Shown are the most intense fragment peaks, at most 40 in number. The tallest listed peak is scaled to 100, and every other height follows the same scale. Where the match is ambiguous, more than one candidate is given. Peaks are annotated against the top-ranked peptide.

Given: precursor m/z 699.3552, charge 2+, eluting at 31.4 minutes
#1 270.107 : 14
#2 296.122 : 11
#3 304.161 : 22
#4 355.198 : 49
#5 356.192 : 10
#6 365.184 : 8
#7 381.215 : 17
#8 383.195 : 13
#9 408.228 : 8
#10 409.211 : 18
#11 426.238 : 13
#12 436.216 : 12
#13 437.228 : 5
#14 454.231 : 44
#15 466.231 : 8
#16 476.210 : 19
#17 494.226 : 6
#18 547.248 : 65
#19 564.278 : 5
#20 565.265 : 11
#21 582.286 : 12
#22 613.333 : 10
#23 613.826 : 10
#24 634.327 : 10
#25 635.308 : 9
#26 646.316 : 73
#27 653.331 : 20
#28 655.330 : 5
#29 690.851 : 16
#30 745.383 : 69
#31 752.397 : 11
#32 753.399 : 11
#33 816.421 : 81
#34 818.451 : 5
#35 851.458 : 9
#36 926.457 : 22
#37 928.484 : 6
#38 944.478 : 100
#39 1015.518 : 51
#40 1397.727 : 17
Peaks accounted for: 270.11 -> b3, 304.16 -> y2, 355.20 -> a4, 365.18 -> b4-H2O, 383.20 -> b4, 426.24 -> a5, 436.22 -> b5-H2O, 454.23 -> b5, 476.21 -> y4, 547.25 -> y5, 564.28 -> b6-H2O, 565.27 -> b6-NH3, 582.29 -> b6, 613.33 -> y12^2, 635.31 -> b7-H2O, 646.32 -> y6, 653.33 -> b7, 690.85 -> precursor-NH3^2, 745.38 -> y7, 752.40 -> b8, 816.42 -> y8, 851.46 -> b9, 926.46 -> y9-H2O, 944.48 -> y9, 1015.52 -> y10
Candidate peptides: {"DGPLAQAVVAGDER": 0.99}
PTMs: none
Elemental formula: C58H96N18O22
Monoisotopic mass: 1396.6947 Da
Error: +0.9 ppm
Explained intensity: 84%
Protein: Phosphate-specific transport system accessory protein PhoU homolog (phoU, B8GYG5)
Precursor neutral mass: 1396.696 Da

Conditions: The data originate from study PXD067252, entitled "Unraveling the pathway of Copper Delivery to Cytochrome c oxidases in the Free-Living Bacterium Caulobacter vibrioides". The sample was taken from Caulobacter vibrioides NA1000. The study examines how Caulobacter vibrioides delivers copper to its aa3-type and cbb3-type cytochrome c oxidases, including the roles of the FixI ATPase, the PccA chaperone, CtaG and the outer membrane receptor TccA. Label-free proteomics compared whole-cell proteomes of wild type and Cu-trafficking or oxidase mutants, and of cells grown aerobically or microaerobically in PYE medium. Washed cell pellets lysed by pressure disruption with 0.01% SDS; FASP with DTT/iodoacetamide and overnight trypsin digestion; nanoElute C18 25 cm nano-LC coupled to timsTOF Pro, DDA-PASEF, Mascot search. Recorded for this sample: strain: NA1000; material: whole cells. Digestion of the proteins employed trypsin. Instrument for these spectra: timsTOF Pro.